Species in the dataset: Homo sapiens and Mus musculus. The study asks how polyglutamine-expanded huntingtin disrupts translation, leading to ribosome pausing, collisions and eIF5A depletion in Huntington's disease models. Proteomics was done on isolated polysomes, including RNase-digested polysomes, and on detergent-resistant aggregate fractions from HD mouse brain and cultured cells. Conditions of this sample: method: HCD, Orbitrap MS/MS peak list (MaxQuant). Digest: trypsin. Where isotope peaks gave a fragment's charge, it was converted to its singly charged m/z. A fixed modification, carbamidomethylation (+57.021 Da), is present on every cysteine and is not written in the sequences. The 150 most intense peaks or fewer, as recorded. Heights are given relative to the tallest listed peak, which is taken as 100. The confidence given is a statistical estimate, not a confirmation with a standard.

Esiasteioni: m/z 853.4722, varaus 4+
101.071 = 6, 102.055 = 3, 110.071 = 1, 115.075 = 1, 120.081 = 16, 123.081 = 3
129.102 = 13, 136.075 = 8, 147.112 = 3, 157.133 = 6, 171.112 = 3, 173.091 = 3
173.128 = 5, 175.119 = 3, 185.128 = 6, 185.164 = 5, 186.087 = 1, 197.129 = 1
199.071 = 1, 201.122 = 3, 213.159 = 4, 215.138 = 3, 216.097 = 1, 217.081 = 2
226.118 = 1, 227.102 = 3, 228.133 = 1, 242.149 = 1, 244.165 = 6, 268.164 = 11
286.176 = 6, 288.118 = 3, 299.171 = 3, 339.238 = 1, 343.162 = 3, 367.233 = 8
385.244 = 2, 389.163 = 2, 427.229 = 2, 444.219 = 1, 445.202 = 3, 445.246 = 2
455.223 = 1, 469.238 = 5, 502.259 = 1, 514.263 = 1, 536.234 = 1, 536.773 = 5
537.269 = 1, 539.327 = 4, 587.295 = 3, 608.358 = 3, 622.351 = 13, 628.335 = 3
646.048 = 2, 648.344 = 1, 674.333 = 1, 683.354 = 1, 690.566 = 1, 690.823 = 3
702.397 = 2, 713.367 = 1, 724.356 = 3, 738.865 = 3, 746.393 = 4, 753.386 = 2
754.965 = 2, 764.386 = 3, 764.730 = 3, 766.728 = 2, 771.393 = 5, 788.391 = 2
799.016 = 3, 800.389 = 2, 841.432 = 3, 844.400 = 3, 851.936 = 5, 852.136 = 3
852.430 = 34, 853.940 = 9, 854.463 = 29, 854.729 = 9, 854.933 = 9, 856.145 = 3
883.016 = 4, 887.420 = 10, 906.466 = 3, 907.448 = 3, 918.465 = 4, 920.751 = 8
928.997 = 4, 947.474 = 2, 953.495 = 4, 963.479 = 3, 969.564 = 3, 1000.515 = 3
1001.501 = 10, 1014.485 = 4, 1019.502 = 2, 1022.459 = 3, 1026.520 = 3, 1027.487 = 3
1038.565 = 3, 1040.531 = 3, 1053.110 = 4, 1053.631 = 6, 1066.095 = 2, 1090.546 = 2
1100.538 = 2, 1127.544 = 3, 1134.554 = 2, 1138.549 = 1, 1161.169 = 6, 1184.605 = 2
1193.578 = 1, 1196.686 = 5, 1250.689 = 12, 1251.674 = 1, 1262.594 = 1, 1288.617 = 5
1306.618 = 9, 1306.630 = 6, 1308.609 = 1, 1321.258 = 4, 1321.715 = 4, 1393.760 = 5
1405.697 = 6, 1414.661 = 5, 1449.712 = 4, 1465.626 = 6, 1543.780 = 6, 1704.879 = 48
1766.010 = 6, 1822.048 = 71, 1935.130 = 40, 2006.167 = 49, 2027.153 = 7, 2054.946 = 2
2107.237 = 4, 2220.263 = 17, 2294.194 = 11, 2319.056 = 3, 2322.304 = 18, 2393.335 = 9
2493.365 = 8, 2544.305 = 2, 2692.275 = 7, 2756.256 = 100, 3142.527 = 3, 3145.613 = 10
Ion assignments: 147.112: y1+ +K, 244.165: y2+ +P, 883.016: y15++, 1822.048: y16+ +G, 1935.130: y17+ +L, 2006.167: y18+ +A, 2220.263: y20+ +DV, 1161.169: y21++ +T, 1196.686: y22++ +A, 171.112: b2+ +IG, 299.171: b3+ +Q, 427.229: b5+ +GA, 514.263: b6+ +S, 771.393: b9+ +GTV, 918.465: b10+ +F, 1019.502: b11+ +T, 1090.546: b12+ +A, 1306.630: b14+ +TD, 1405.697: b15+ +V, 129.102: y1-H2O+, 242.149: y4-NH3++, 753.386: b9-H2O+, 1001.501: b11-H2O+, 1288.617: b14-H2O+, 216.097: int. GAS, 288.118: int. ATD, 389.163: int. TATD, 101.071: imm Q, 102.055: imm E, 120.081: imm F
Putative peptide: IGQGASGTVFTATDVALGQEVAIKQINLQKQPK (prob. 0.90)
Formula: C150H252N42O48
Calculated mass: 3409.8569 Da
Explained intensity: 31%
Bond coverage: 16 of 32
Precursor neutral mass: 3409.860 Da
Order taken from the database: I1-G2, G4-A5, G7-V9, Q19-Q31